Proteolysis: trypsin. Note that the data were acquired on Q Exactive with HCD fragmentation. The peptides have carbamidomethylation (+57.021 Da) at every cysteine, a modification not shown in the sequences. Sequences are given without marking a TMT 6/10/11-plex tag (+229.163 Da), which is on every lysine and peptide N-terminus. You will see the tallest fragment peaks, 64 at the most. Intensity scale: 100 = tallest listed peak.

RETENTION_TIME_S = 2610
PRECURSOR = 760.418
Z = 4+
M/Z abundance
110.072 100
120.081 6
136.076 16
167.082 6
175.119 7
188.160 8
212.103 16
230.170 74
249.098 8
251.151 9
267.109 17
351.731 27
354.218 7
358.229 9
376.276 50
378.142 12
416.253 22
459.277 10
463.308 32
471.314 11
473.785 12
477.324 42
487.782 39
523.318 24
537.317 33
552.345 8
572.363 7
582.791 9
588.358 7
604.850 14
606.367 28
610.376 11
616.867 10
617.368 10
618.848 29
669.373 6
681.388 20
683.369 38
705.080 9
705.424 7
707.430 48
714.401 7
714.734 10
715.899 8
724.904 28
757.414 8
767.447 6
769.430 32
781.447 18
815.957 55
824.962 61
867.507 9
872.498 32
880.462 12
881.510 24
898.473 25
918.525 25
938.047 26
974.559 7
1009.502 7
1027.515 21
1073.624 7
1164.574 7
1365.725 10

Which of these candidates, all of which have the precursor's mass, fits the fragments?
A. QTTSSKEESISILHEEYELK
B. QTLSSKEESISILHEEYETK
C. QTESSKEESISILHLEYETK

B, which is QTLSSKEESISILHEEYETK. Count the b and y ions that match: 3 for A, 21 for B and 9 for C.

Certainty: 99%
Assigned peaks:
* 376.276 = y1 +K
* 477.324 = y2 +T
* 606.367 = y3 +E
* 769.430 = y4 +Y
* 898.473 = y5 +E
* 1027.515 = y6 +E
* 1164.574 = y7 +H
* 582.791 = y7^2
* 358.229 = b1 +Q
* 459.277 = b2 +T
* 572.363 = b3 +L
* 552.345 = b6^2 +SSK
* 616.867 = b7^2 +E
* 681.388 = b8^2 +E
* 724.904 = b9^2 +S
* 781.447 = b10^2 +I
* 824.962 = b11^2 +S
* 881.510 = b12^2 +I
* 938.047 = b13^2 +L
* 714.401 = b15^3 +HE
* 757.414 = b16^3 +E
* 588.358 = y3-H2O
* 880.462 = y5-H2O
* 1009.502 = y6-H2O
* 715.899 = b9-H2O^2
* 815.957 = b11-H2O^2
* 872.498 = b12-H2O^2
* 249.098 = internal-HE-H2O
* 251.151 = internal-LH
* 267.109 = internal-HE
* 110.072 = imm H
* 136.076 = imm Y
* 230.170 = tag ion
* 617.368 = b7^2+i
* 714.734 = b15^3+i